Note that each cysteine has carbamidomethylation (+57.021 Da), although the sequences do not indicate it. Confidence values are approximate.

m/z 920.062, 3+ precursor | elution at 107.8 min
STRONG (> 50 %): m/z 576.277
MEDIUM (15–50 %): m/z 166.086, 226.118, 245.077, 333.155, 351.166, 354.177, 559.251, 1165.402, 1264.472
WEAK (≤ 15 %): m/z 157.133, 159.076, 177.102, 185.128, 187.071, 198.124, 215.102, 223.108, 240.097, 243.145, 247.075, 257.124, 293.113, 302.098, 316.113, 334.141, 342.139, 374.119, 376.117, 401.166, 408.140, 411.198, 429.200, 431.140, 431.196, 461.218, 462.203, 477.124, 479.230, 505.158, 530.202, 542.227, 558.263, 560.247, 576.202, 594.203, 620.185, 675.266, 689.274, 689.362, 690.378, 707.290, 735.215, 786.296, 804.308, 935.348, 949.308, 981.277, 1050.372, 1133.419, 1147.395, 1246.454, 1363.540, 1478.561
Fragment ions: y1 at 166.086 | y2 at 223.108 | y3 at 351.166 | y5 at 576.277 | y6 at 689.362 | b2 at 185.128 | b4 at 431.196 | b6 at 689.274 | b7 at 804.308 | b8 at 935.348 | b9 at 1050.372 | b10 at 1165.402 | b11 at 1264.472 | b12 at 1363.540 | b13 at 1478.561 | y3-H2O at 333.155 | y3-NH3 at 334.141 | y4-NH3 at 462.203 | y5-NH3 at 559.251 | b5-H2O at 542.227 | b7-H2O at 786.296 | b10-H2O at 1147.395 | b11-H2O at 1246.454 | a2 at 157.133 | internal DA-CO at 159.076 | internal DA at 187.071 | internal PQ-CO at 198.124 | internal DV at 215.102 | internal PQ at 226.118 | internal DE at 245.077 | internal MD at 247.075 | internal QQ at 257.124 | internal EY at 293.113 | internal DAD at 302.098 | internal ADE at 316.113 | internal PQQ at 354.177 | internal DEE at 374.119 | internal MDE at 376.117 | internal VDAD at 401.166 | internal DEY at 408.140 | internal PQQG at 411.198 | internal DDVV at 429.200 | internal DADE at 431.140 | internal MDEE at 505.158
Potential peptides: {"ALMDEEDMDDVVDADEYLIPQQGF": "99%"}
Mods: none
Monoisotopic mass: 2757.1673 Da
Share of listed intensity explained: 85%
Backbone bonds with an ion: 15 of 23
Species: Homo sapiens

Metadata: Material from Homo sapiens was analysed. The sample: material: cells; genotype: wild type EGFR; extract: EGFR immunoprecipitate; method: AP-MS, Q Exactive. Fragmentation | HCD.